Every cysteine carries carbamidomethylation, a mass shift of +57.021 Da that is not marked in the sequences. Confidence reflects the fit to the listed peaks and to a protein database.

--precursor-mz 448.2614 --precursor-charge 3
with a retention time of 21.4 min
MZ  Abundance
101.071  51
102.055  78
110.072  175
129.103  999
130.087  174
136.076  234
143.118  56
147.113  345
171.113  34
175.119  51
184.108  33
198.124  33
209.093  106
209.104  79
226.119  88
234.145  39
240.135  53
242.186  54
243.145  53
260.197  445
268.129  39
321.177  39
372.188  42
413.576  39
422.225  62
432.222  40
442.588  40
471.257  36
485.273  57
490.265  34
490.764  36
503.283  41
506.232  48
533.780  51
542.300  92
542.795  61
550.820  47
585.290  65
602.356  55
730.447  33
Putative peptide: NKELQKVQDIK
Certainty: almost certain, 99%
Modified residues: none
Molecular formula: C58H103N17O19
Theoretical neutral mass: 1341.7616 Da
Error: +0.6 ppm
Matched intensity: 65%
Bond coverage: 8 of 10
Protein match: Probable ribosome biogenesis protein RLP24 (RSL24D1, Q9UHA3)
Protein positions: 115-125
Organism: Homo sapiens
Measured neutral mass: 1341.762 Da
Residues whose order the peaks leave open: N1-K2, Q8-D9
Marked peaks: 101.071: Q immonium, 102.055: E immonium, 129.103: y1-H2O, 130.087: y1-NH3, 147.113: y1, 226.119: b2-NH3, 242.186: y2-H2O, 243.145: b2, 260.197: y2, 372.188: b3, 442.588: precursor-NH3+++, 471.257: internal-KVQD, 485.273: b4, 503.283: y4, 533.780: b9-NH3++, 550.820: y9++, 602.356: y5, 730.447: y6

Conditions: Taxon: Homo sapiens. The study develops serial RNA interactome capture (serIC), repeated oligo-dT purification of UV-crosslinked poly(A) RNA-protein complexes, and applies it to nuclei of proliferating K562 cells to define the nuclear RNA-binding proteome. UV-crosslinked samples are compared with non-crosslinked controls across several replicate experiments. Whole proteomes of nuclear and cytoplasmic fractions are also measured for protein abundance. Enzymatic digestion was performed using trypsin. Fragmented by HCD.